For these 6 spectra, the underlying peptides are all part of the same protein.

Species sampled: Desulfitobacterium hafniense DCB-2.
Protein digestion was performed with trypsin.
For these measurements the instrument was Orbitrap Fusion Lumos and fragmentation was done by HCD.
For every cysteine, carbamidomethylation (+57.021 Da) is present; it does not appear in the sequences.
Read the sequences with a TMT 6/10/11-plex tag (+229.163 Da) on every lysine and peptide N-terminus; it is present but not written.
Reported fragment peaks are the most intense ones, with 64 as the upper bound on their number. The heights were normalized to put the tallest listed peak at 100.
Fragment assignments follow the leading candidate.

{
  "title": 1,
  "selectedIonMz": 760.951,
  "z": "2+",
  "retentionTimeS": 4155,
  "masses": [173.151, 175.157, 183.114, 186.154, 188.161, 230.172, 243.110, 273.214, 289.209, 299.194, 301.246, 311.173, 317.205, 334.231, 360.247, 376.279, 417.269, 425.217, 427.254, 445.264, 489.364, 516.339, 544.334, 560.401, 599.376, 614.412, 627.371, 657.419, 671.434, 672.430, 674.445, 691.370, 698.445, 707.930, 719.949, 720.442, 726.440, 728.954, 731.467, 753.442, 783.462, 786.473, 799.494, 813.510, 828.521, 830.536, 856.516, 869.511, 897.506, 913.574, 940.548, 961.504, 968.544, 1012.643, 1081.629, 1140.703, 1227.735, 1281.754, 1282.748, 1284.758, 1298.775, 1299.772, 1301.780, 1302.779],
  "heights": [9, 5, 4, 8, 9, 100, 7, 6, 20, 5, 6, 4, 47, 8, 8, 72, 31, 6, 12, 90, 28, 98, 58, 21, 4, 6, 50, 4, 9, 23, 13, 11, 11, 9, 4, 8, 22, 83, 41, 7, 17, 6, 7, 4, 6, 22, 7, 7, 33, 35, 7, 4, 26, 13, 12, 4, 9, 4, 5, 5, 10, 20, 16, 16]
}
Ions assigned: y1 376.28 | y2 489.36 | y3 560.40 | y4 674.45 | y5 731.47 | y6 830.54 | b1 317.21 | b2 445.26 | b3 544.33 | b4 691.37 | b7 961.50 | y4-NH3 657.42 | y6-NH3 813.51 | y7-CH4SO 913.57 | y8-CH4SO 1012.64 | y9-CH4SO 1140.70 | b2-H2O 427.25 | b4-CH4SO 627.37 | b5-CH4SO 726.44 | b6-CH4SO 783.46 | b7-CH4SO 897.51 | b8-CH4SO 968.54 | b9-CH4SO 1081.63 | a1 289.21 | a2 417.27 | a3 516.34 | p-CH4SO++ 728.95 | int. GNA 243.11 | cleaved tag 230.17
Interpretation: SQVM[Oxidation]VGNAIK (confidence 99%)

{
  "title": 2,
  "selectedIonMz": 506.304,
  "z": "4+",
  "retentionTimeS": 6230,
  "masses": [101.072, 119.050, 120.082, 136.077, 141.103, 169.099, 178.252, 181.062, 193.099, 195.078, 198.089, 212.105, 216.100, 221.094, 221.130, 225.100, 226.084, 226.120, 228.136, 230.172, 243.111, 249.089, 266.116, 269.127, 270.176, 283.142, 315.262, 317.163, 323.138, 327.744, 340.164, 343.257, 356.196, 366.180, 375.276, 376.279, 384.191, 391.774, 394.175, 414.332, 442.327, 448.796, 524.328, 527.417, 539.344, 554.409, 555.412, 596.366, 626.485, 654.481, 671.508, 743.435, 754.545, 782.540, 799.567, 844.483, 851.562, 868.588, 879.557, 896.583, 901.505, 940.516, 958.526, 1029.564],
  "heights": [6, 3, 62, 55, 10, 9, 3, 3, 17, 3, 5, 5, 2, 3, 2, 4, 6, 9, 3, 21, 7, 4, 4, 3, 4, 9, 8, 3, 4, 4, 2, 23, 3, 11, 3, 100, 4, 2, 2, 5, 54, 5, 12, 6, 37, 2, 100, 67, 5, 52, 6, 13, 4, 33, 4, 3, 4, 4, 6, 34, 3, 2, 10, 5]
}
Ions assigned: y1 376.28 | y2 539.34 | y2++ 270.18 | y3 596.37 | y4 743.44 | y5 844.48 | y6 901.51 | y7 958.53 | y8 1029.56 | b1 343.26 | b2 442.33 | b3 555.41 | b4 654.48 | b5 782.54 | b6 896.58 | y7-H2O 940.52 | b6-NH3 879.56 | a1 315.26 | a2 414.33 | a3 527.42 | a4 626.49 | a5 754.55 | a6 868.59 | int. PA-CO 141.10 | int. PA 169.10 | int. GY-CO 193.10 | int. GGT-H2O 198.09 | int. NP 212.11 | int. GGT 216.10 | int. GY 221.09 | int. PAG 226.12 | int. VQ 228.14 | int. QN 243.11 | int. NPA 283.14 | int. QNP 340.16 | int. PAGGT 384.19 | imm. Q 101.07 | imm. F 120.08 | imm. Y 136.08 | cleaved tag 230.17
Interpretation: LVLVQNPAGGTFGYK (confidence 99%)

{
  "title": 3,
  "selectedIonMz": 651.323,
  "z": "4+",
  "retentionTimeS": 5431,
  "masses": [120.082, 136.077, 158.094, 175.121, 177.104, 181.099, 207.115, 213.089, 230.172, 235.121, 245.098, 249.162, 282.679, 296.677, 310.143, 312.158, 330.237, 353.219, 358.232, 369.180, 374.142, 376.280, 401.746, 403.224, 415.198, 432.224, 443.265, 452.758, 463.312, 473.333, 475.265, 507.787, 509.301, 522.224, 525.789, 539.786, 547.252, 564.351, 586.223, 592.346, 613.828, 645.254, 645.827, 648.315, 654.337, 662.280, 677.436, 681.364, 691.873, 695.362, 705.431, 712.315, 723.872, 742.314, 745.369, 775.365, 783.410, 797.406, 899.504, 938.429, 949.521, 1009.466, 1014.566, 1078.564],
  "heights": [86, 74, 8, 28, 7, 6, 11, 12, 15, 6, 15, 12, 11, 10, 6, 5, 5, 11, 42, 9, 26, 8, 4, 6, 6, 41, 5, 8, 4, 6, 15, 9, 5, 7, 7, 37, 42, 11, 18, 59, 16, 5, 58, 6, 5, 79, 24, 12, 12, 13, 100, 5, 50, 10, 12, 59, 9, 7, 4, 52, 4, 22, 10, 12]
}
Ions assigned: y1 175.12 | y3 432.22 | y4 547.25 | y5 662.28 | y6 775.37 | y7 938.43 | y8 1009.47 | b1 358.23 | b3 592.35 | b3++ 296.68 | b4 705.43 | b4++ 353.22 | b5++ 401.75 | b6 949.52 | b6++ 475.27 | b7 1078.56 | b7++ 539.79 | b9++ 645.83 | b10++ 695.36 | b11++ 723.87 | b12++ 797.41 | y1-NH3 158.09 | y3-NH3 415.20 | y5-NH3 645.25 | b7-CH4SO 1014.57 | a1 330.24 | a3 564.35 | a4 677.44 | int. PD 213.09 | int. PH 235.12 | int. PM[Oxidation] 245.10 | int. PDV 312.16 | int. PDVG 369.18 | int. PM[Oxidation]E 374.14 | int. PM[Oxidation]EPD 586.22 | imm. F 120.08 | imm. Y 136.08 | cleaved tag 230.17
Interpretation: QPHLPM[Oxidation]EPDVGFAYIDDQER (confidence 99%)

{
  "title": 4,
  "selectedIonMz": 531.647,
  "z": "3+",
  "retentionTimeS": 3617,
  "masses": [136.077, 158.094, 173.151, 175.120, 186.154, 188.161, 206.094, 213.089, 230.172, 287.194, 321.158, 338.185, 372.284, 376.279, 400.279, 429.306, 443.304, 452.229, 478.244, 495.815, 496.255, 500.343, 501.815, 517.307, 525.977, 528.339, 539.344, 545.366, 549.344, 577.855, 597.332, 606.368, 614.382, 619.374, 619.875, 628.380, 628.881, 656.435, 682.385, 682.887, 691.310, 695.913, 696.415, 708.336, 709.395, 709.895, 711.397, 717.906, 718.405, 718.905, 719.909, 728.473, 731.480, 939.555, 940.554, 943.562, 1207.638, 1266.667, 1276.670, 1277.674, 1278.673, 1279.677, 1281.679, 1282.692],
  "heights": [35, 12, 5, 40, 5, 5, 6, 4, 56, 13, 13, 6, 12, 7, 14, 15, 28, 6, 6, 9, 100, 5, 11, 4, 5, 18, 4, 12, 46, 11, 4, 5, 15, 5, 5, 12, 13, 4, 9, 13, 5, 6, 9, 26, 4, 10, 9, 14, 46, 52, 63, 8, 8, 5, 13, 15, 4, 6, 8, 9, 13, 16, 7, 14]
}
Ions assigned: y1 175.12 | y2 338.19 | y4 496.26 | y6 708.34 | y8++ 597.33 | b1 287.19 | b2 400.28 | b3 528.34 | b4++ 443.30 | b6++ 549.34 | b7++ 577.86 | b8++ 628.38 | y1-NH3 158.09 | y2-NH3 321.16 | y4-H2O 478.24 | y6-NH3 691.31 | b8-H2O++ 619.37 | a2 372.28 | a3 500.34 | p-NH3+++ 525.98 | int. PD 213.09 | imm. Y 136.08 | cleaved tag 230.17 | b8-H2O++ iso1 619.88 | b8++ iso1 628.88
Interpretation: GIQKPDGTYR (confidence 99%)

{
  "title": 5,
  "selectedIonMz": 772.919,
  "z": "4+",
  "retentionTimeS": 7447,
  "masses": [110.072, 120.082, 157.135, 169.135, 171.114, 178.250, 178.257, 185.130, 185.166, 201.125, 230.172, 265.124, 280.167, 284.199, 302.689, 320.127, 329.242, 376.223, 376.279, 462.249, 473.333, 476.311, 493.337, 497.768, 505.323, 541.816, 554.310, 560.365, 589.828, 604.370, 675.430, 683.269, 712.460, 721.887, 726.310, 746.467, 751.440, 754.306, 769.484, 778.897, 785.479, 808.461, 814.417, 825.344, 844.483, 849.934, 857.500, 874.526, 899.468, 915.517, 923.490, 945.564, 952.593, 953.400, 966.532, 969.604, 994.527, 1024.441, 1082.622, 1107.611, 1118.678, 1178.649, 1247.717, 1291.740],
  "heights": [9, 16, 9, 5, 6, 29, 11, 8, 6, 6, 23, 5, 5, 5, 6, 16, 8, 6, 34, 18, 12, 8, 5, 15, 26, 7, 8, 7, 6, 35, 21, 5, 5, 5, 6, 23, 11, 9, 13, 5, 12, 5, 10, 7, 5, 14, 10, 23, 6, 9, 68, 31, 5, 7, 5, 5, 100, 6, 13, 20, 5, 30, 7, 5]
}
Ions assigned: y1 376.28 | y2 505.32 | y4 675.43 | y5 746.47 | y6 874.53 | y7 945.56 | y8 1082.62 | y8++ 541.82 | y12++ 778.90 | y13++ 814.42 | y14++ 849.93 | y15++ 899.47 | b1 329.24 | b2 476.31 | b3 604.37 | b4 751.44 | b5 808.46 | b6 923.49 | b7 994.53 | b8 1107.61 | b9 1178.65 | b10 1291.74 | y6-NH3 857.50 | a7 966.53 | int. AI-CO 157.14 | int. VA 171.11 | int. AI 185.13 | int. AIV 284.20 | int. FGD 320.13 | imm. H 110.07 | imm. F 120.08 | cleaved tag 230.17
Interpretation: VFQFGDAIAIVAADTEEHAQAAVEK (confidence 99%)

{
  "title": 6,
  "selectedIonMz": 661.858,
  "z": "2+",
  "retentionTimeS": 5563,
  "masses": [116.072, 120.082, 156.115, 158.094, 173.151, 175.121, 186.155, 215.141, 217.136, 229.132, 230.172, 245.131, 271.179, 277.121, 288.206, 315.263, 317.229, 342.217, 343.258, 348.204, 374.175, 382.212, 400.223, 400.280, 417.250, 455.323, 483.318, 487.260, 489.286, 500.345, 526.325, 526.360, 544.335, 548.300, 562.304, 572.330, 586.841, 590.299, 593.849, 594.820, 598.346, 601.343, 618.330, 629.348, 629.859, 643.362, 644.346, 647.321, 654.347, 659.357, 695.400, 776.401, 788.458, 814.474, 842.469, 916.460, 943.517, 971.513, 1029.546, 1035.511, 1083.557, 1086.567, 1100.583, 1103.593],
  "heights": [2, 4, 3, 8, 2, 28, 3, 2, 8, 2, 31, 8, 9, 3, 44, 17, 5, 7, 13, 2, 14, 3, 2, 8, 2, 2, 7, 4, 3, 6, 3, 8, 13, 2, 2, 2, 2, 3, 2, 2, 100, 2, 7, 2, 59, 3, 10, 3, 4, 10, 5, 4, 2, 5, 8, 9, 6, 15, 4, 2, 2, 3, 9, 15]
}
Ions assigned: y1 175.12 | y2 288.21 | y3 417.25 | y6 776.40 | b1 343.26 | b2 400.28 | b7 1035.51 | y1-NH3 158.09 | y2-NH3 271.18 | y3-NH3 400.22 | y5-H2O 643.36 | y5-NH3 644.35 | y8-CH4SO 916.46 | b3-CH4SO 483.32 | b4-CH4SO 598.35 | b5-CH4SO 695.40 | b6-CH4SO 842.47 | b7-CH4SO 971.51 | a1 315.26 | p-CH4SO++ 629.86 | int. PFE 374.18 | int. PFEL 487.26 | imm. F 120.08 | cleaved tag 230.17
Interpretation: LGM[Oxidation]DPFELR (confidence 99%)

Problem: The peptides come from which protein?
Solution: Aldehyde oxidase and xanthine dehydrogenase molybdopterin binding (Dhaf_3146, B8G1B6).

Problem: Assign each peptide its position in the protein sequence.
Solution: VFQFGDAIAIVAADTEEHAQAAVEK (275-299), QPHLPMEPDVGFAYIDDQER (364-383), LVLVQNPAGGTFGYK (411-425), LGMDPFELR (556-564), SQVMVGNAIK (700-709), GIQKPDGTYR (718-727).

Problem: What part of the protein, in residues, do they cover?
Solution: Out of 910 residues, 89; that is 10%.